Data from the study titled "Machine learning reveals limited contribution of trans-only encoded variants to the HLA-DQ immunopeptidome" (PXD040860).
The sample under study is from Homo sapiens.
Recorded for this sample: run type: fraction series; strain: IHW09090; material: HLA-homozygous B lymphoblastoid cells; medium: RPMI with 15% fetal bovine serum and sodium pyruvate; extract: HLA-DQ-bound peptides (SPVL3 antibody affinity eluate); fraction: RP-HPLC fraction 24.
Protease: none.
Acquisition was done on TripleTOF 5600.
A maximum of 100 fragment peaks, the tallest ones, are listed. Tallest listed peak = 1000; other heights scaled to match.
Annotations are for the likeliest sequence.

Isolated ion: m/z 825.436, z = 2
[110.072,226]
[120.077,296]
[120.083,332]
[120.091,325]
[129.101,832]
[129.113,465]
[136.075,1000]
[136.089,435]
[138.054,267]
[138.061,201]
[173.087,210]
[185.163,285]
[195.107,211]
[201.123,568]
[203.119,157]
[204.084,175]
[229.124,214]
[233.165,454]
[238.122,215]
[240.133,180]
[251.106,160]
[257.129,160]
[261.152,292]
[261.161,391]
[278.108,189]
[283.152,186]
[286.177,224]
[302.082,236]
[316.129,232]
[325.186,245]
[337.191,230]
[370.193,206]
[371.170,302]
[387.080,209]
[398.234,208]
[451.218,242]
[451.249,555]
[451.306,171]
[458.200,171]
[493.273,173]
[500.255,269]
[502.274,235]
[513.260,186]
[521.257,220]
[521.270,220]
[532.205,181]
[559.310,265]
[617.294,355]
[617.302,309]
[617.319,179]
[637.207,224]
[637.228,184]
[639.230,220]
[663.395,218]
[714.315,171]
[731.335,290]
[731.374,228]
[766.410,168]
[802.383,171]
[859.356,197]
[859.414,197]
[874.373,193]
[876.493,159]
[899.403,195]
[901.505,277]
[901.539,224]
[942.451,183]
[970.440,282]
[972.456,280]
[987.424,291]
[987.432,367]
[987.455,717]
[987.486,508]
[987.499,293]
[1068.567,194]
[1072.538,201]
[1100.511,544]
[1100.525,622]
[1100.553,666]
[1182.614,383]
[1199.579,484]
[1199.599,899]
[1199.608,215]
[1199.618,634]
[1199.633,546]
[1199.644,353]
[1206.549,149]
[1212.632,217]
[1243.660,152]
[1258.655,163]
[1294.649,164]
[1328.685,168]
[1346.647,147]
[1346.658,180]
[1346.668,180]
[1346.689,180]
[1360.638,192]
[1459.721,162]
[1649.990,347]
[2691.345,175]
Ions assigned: 451.249 -> y4, 663.395 -> y6 +LV, 502.274 -> b4, 617.294 -> b5 +D, 731.335 -> b6 +N, 802.383 -> b7 +A, 859.414 -> b8 +G, 987.455 -> b9 +Q, 1100.553 -> b10 +L, 1199.608 -> b11 +V, 1346.668 -> b12 +F, 286.177 -> y3-18, 901.505 -> y9-18, 714.315 -> b6-17, 970.440 -> b9-17, 1328.685 -> b12-18, 1072.538 -> a10, 120.083 -> imm(F)
Sequences that fit: {"LKEMDNAGQLVFLAT": "99%"}
PTMs: none
Theoretical neutral mass: 1648.8494 Da
Cleavages seen: 9 of 14
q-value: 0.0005
Measured neutral mass: 1648.857 Da